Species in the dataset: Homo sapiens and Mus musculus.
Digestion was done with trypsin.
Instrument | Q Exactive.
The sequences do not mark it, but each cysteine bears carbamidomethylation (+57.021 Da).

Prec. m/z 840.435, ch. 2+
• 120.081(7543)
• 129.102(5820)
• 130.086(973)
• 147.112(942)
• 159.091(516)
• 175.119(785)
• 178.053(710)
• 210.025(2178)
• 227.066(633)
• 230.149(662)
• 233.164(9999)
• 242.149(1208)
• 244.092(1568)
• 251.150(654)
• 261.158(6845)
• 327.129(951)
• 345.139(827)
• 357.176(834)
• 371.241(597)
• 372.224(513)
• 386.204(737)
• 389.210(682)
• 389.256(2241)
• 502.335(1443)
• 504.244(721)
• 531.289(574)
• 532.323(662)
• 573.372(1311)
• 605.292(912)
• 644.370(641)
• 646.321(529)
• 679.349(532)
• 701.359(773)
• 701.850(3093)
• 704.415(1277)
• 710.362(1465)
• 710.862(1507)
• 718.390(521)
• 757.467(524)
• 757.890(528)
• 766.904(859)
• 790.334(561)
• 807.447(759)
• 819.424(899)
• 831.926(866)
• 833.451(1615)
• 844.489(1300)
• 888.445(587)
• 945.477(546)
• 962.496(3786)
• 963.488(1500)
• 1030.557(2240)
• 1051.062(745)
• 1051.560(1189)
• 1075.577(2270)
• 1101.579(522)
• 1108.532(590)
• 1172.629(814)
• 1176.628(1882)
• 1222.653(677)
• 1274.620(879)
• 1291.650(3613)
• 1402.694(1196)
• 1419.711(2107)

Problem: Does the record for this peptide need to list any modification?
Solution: None.

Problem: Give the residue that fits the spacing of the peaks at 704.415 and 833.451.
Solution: A gap of 129.036 fits glutamate (E), residue mass 129.043.

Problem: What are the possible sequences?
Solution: FLQDTIEEMALKNK (99%)

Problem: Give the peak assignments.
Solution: 120.081 immonium F; 129.102 y1-18; 130.086 y1-17; 147.112 y1; 233.164 a2; 242.149 internal-LQ; 244.092 internal-QD; 261.158 b2; 327.129 internal-QDT-18; 345.139 internal-QDT; 357.176 internal-LQD; 371.241 y3-18; 372.224 y3-17; 389.256 y3; 502.335 y4; 504.244 b4; 573.372 y5; 605.292 b5; 646.321 y11^2; 701.359 b6-17; 701.850 b12-17^2; 704.415 y6; 710.362 b12^2; 710.862 b12^2 M+1; 757.890 y13-18^2; 766.904 y13^2; 831.926 p-17^2; 833.451 y7; 945.477 y8-17; 962.496 y8; 1075.577 y9; 1176.628 y10; 1291.650 y11; 1402.694 b12-17; 1419.711 b12

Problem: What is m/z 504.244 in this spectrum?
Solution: m/z 504.244 = b4; the first 4 residues (FLQD), charge 1+.

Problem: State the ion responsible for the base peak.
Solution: m/z 233.164 is identified as a2, representing the first 2 residues (FL), charge 1+, minus CO.